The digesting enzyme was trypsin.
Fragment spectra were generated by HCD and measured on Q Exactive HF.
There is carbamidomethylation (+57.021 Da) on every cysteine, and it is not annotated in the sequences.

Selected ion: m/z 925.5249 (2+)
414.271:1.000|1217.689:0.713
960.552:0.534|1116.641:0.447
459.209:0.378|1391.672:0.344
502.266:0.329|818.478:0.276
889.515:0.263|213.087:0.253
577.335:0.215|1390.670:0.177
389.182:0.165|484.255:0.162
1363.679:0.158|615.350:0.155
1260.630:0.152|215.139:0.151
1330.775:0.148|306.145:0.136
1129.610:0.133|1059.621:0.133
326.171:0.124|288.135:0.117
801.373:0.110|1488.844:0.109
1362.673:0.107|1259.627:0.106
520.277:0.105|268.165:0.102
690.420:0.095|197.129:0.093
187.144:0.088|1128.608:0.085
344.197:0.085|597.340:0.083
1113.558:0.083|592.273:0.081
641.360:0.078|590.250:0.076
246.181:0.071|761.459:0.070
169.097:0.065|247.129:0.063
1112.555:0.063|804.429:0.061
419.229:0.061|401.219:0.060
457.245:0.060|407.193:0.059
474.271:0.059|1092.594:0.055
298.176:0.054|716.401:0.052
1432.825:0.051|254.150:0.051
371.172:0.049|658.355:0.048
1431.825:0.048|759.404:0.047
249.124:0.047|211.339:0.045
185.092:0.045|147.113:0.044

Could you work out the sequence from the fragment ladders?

The precursor sits at m/z 925.5249 with charge 2+, so the neutral mass is 1849.035 Da.

y series (read from the C-terminus; start 19.018, water plus a proton):
y1 147.113: +128.095 = K
y2 246.181: +99.068 = V
y4 414.271: +168.090 = a gap that may be A + P (this step gives no order)
y5 577.335: +163.064 = Y
y6 690.420: +113.085 = L/I
y7 761.459: +71.039 = A
y8 818.478: +57.019 = G
y9 889.515: +71.037 = A
y10 960.552: +71.037 = A
y11 1059.621: +99.069 = V
y12 1116.641: +57.020 = G
y13 1217.689: +101.048 = T
y14 1330.775: +113.086 = L/I
y15 1431.825: +101.050 = T
y16 1488.844: +57.019 = G
What remains between the final y ion and the whole peptide (MH+)? 361.20 = residues left unassigned

b ladder as read from the N-terminus, with a proton (1.007) as the base:
b2 215.139: +214.132 = a gap that may be L/I + T (this step gives no order)
b4 419.229: +204.090 = a gap that may be F + G (this step gives no order)
b5 520.277: +101.048 = T

Between the cleavages of b 215.139 and y 1488.844, by the precursor mass: 147.07 = F

These singly charged ions give only part of the sequence: (214.132 Da)FGTLTGVAAGALY(168.090 Da)VK. Each L may be isoleucine.

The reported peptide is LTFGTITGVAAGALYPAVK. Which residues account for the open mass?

214.132 Da is LT, whose residues add up to 214.132.
168.090 Da is PA, whose residues add up to 168.090.
The peptide's calculated mass is 1849.035 Da.

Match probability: 99%
Explained peaks:
ion	m/z
y1	147.113
int PA	169.097
a2	187.144
b2-H2O	197.129
b2	215.139
y2	246.181
int TF	249.124
int PAV	268.165
int TFG-H2O	288.135
int TFG	306.145
b3-H2O	344.197
b4-H2O	401.219
int TFGT	407.193
y4	414.271
b4	419.229
b5-H2O	502.266
b5	520.277
y5	577.335
b6-H2O	615.350
y6	690.420
y7	761.459
y8	818.478
y9	889.515
y10	960.552
y11	1059.621
y12	1116.641
y13	1217.689
y14	1330.775
y15	1431.825
y15 M+1	1432.825
y16	1488.844